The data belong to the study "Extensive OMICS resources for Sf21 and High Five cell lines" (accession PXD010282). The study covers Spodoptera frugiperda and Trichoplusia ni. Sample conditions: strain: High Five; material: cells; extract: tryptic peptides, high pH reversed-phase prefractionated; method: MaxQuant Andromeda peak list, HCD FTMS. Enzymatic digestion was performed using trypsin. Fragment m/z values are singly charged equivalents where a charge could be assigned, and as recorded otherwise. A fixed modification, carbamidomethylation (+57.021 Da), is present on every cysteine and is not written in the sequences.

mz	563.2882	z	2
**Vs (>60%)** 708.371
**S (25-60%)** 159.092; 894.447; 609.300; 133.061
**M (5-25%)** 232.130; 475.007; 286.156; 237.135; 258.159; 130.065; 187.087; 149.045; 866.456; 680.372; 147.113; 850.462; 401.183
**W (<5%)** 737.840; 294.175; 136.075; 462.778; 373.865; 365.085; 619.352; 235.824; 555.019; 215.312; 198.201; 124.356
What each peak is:
- b7, 708.37
- imm(W), 159.09
- b8, 894.45
- b6, 609.30
- y1, 133.06
- y2, 232.13
- internal VW, 286.16
- b2, 237.14
- internal VW-CO, 258.16
- a8, 866.46
- a7, 680.37
- y3-NH3, 401.18
Sequence: HVESGVVWVN
Confidence: confident, 99%
Also possible: -
Mods: none
Chemical formula: C51H76N14O15
Calculated monoisotopic mass: 1124.5615 Da
Bonds covered: 5 of 9
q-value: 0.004
Precursor neutral mass: 1124.562 Da
Specificity: one end was not made by the enzyme